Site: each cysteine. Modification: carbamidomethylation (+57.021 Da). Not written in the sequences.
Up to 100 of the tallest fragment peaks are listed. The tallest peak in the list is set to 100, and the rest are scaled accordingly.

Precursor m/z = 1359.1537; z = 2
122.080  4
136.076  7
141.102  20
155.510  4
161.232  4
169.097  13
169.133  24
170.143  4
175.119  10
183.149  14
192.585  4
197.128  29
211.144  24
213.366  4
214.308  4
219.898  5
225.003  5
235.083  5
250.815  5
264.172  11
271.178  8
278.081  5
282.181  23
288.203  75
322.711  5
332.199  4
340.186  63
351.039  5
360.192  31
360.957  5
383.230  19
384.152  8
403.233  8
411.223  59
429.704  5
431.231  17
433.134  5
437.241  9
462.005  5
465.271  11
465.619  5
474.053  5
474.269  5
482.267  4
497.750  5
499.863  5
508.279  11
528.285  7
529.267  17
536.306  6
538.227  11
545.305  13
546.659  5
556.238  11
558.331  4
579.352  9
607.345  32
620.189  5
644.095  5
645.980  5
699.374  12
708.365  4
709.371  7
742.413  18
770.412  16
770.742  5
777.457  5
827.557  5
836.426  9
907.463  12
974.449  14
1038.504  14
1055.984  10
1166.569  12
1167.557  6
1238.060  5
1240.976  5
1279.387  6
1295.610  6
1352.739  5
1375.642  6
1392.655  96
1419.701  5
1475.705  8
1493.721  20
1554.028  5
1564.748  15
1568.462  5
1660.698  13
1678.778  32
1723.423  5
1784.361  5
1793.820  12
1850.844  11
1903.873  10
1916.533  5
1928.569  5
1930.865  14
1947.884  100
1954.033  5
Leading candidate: APLEPVYPGDNATPEQMAQYAADLR (very strong, 99%)
PTMs: none
Elemental formula: C119H181N31O40S
Error: +4.6 ppm
Taxon: Homo sapiens
Precursor neutral mass: 2716.293 Da
Order taken from the database: A1-P2
Fragment assignments: 136.08 (immonium Y), 141.10 (a2), 169.10 (b2), 169.13 (PV-CO internal), 175.12 (y1), 183.15 (PL-CO internal), 197.13 (PV internal), 211.14 (PL internal), 264.17 (b3-H2O), 271.18 (y2-NH3), 282.18 (b3), 288.20 (y2), 340.19 (PLE internal), 360.19 (PVY internal), 383.23 (a4), 384.15 (PGDN internal), 403.23 (y3), 411.22 (b4), 437.24 (PLEP internal), 474.27 (y4), 508.28 (b5), 528.29 (y5-NH3), 536.31 (PLEPV internal), 545.31 (y5), 556.24 (PGDNAT internal), 579.35 (a6), 607.35 (b6), 699.37 (PLEPVY internal), 708.37 (y6), 742.41 (a7), 770.41 (b7), 836.43 (y7), 907.46 (y8), 974.45 (y18^2+), 1038.50 (y9), 1055.98 (y19^2+), 1166.57 (y10), 1295.61 (y11), 1375.64 (y12-NH3), 1392.66 (y12), 1475.71 (y13-H2O), 1493.72 (y13), 1564.75 (y14), 1678.78 (y15), 1793.82 (y16), 1850.84 (y17), 1930.87 (y18-NH3), 1947.88 (y18)

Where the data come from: The biological source of the sample is Homo sapiens. Experimental condition: clinical group: histologically normal; time: adult; material: pancreas; extract: basic reversed-phase peptide fractionation; method: basic reversed-phase fractionation, LTQ Orbitrap Elite; fraction: 08. How were the ions fragmented? By HCD.